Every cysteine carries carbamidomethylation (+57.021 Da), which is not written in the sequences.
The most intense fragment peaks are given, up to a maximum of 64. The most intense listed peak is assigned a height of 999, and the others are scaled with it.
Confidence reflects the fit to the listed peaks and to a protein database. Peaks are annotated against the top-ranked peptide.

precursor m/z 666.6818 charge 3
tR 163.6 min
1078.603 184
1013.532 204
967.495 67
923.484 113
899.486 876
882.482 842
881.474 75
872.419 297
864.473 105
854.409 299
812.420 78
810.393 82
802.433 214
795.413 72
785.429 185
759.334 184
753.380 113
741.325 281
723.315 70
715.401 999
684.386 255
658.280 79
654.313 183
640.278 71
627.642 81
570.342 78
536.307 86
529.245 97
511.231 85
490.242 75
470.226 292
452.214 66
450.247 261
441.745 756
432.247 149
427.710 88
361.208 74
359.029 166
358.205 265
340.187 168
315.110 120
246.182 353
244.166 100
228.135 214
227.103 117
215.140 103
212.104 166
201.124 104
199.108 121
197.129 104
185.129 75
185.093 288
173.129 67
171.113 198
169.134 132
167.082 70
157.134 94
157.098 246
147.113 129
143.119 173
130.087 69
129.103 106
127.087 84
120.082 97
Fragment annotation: 147.113 -> y1 | 246.182 -> y2 | 361.208 -> y3 | 432.247 -> y4 | 715.401 -> y7 | 358.205 -> y7^2+ | 802.433 -> y8 | 899.486 -> y9 | 450.247 -> y9^2+ | 1013.532 -> y10 | 315.110 -> b3 | 529.245 -> b5 | 658.280 -> b6 | 759.334 -> b7 | 872.419 -> b8 | 129.103 -> y1-H2O | 130.087 -> y1-NH3 | 881.474 -> y9-H2O | 511.231 -> b5-H2O | 640.278 -> b6-H2O | 741.325 -> b7-H2O | 854.409 -> b8-H2O | 967.495 -> b9-H2O | 127.087 -> a2 | 143.119 -> internal VA-CO | 157.098 -> internal PS-CO | 167.082 -> internal PS-H2O | 171.113 -> internal VA | 185.093 -> internal PS | 197.129 -> internal TL-H2O | 212.104 -> internal NP | 215.140 -> internal TL | 228.135 -> internal IN | 470.226 -> internal PSVAD
Peptide call: GPCTLETLINPSPSVADVK
Estimated confidence: confident, 99%
Mass error: +4.8 ppm | Share of listed intensity explained: 61% | Bonds covered: 13 of 18 | Order not shown by the fragments: G1-C3, T4-L5, P13-V15

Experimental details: Species: Homo sapiens. Recorded for this sample: material: colorectal tissue, microdissected cells (FFPE); clinical group: adenoma. The protease here was trypsin. The fragments were produced by HCD.